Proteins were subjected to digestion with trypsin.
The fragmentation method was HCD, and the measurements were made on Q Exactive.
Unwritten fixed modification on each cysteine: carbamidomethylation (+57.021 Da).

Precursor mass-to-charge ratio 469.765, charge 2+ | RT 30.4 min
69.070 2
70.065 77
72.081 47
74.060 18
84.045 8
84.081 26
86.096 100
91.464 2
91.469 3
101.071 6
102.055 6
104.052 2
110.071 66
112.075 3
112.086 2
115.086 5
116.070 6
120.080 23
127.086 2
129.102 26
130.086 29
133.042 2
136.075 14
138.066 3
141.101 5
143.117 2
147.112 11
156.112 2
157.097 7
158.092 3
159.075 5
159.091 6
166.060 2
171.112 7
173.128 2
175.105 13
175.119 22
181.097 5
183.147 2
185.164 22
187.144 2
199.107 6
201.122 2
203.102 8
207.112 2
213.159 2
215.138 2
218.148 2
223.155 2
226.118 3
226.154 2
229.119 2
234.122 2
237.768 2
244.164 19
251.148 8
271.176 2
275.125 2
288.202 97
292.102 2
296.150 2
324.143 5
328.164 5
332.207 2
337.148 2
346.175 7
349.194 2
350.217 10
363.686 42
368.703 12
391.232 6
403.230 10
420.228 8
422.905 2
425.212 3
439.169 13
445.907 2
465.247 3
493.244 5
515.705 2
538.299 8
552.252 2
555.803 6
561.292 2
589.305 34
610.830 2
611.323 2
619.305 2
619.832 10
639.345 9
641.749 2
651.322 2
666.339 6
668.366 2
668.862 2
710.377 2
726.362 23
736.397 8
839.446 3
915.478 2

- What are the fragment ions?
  {"175.12": "y1", "288.20": "y2", "403.23": "y3", "589.31": "y4", "726.36": "y5", "363.69": "y5 2+", "839.45": "y6", "420.23": "y6 2+", "213.16": "b2", "350.22": "b3", "651.32": "b5", "158.09": "y1-NH3", "271.18": "y2-NH3", "332.21": "b3-H2O", "185.16": "a2", "201.12": "internal-DL-CO", "223.16": "internal-LH-CO", "229.12": "internal-DL", "251.15": "internal-LH", "296.15": "internal-HW-CO", "324.14": "internal-HW", "439.17": "internal-HWD", "552.25": "internal-LHWD", "72.08": "V immonium", "86.10": "L/I immonium", "110.07": "H immonium", "112.09": "R-NH3 immonium", "159.09": "W immonium"}

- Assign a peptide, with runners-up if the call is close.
  VLHWDLR [0.99]
Looks chimeric with: TTPTFFPK, charge 2, m/z 469.75; its peaks: y1 147.11, b2 203.10, y2 244.16, y3 391.23, y4 538.30, y5 639.35, y6 736.40